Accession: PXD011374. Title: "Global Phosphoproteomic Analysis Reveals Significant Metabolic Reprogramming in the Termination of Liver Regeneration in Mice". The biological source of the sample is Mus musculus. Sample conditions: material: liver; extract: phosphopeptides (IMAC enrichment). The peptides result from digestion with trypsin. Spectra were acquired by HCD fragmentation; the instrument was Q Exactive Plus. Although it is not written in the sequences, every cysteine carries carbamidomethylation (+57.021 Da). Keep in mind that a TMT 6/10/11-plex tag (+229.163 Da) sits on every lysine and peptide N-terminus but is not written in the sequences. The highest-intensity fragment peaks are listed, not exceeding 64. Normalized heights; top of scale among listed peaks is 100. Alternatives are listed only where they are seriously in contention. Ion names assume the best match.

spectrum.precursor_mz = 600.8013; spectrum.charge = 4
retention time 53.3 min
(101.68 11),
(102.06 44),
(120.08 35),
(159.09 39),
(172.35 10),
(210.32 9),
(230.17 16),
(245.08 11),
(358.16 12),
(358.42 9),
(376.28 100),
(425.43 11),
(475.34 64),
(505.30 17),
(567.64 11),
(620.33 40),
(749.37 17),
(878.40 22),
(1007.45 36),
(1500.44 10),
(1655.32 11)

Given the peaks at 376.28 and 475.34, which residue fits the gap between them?
Spacing 99.06 -> valine (V), residue mass 99.07.

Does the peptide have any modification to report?
No modification to report.

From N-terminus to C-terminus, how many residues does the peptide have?
15 residues in total.

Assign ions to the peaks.
* 376.28 = y1 +K
* 475.34 = y2 +V
* 505.30 = b2 +FQ
* 620.33 = b3 +D
* 749.37 = b4 +E
* 878.40 = b5 +E
* 1007.45 = b6 +E
* 245.08 = int(DE)
* 358.16 = int(EEV)
* 102.06 = immonium E
* 120.08 = immonium F
* 159.09 = immonium W
* 230.17 = cleaved tag

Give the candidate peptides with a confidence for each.
FQDEEEVFEWNNEVK, 99%